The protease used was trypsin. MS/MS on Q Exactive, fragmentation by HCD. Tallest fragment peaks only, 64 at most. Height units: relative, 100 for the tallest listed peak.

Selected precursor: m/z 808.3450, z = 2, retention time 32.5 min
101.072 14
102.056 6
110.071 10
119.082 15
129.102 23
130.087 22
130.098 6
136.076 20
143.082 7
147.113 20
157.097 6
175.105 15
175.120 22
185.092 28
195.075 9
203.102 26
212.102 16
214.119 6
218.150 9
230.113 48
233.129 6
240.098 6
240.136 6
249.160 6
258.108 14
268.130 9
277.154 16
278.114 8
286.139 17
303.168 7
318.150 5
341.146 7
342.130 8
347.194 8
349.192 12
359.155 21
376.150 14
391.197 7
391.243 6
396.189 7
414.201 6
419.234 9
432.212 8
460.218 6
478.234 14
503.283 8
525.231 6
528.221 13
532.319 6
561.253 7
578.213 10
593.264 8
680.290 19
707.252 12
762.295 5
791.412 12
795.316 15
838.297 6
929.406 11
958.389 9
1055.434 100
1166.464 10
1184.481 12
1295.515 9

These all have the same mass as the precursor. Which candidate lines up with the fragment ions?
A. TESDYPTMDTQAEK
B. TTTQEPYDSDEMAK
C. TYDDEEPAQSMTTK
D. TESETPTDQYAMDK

TTTQEPYDSDEMAK, listed as B. Matched b and y ions per candidate: 2 for A, 14 for B, 3 for C and 1 for D.

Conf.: 99%
Annotation: 101.072 [imm. Q]; 102.056 [imm. E]; 129.102 [y1-18]; 130.087 [y1-17]; 136.076 [imm. Y]; 147.113 [y1]; 175.105 [a2]; 185.092 [b2-18]; 203.102 [b2]; 212.102 [int(TQ-18)]; 218.150 [y2]; 230.113 [int(TQ)]; 240.098 [int(QE-18)]; 258.108 [int(QE)]; 286.139 [b3-18]; 341.146 [int(TQE-18)]; 349.192 [y3]; 359.155 [int(TQE)]; 376.150 [int(PYD)]; 414.201 [b4-18]; 432.212 [b4]; 460.218 [y4-18]; 478.234 [y4]; 528.221 [y9^2]; 561.253 [b5]; 578.213 [int(PYDSD)]; 593.264 [y5]; 680.290 [y6]; 707.252 [int(PYDSDE)]; 795.316 [y7]; 958.389 [y8]; 1055.434 [y9]; 1166.464 [y10-18]; 1184.481 [y10]; 1295.515 [y11-17]